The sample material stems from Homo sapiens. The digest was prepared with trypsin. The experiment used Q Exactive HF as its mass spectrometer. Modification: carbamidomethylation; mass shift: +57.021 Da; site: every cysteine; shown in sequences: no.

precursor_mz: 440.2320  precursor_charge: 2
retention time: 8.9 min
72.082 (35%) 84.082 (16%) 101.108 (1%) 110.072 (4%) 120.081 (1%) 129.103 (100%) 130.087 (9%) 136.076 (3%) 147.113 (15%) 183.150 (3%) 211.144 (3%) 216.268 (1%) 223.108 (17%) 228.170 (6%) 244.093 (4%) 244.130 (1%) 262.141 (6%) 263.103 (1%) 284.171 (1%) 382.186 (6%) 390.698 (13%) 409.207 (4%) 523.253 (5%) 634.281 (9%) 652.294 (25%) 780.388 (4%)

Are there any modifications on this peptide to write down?
No, none to report.

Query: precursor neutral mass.
878.449 Da, from (m/z − 1.00728) × 2.

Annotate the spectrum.
72.082	imm. V
84.082	imm. K-NH3
101.108	imm. K
120.081	imm. F
129.103	y1-H2O
130.087	y1-NH3
147.113	y1
211.144	b2-NH3
228.170	b2
244.093	int. EN
244.130	y2-H2O
262.141	y2
263.103	int. FD
382.186	y6-NH3^2
390.698	y6^2
409.207	y3
523.253	y4
634.281	y5-H2O
652.294	y5
780.388	y6

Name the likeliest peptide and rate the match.
VKENFDK
Confidence: firm, 99%
Runners-up: none

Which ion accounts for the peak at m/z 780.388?
The peak at m/z 780.388 comes from y6, that is, the last 6 residues (KENFDK), charge 1+.

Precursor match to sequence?
Compared with the calculated m/z (440.2322), the error amounts to -0.4 ppm.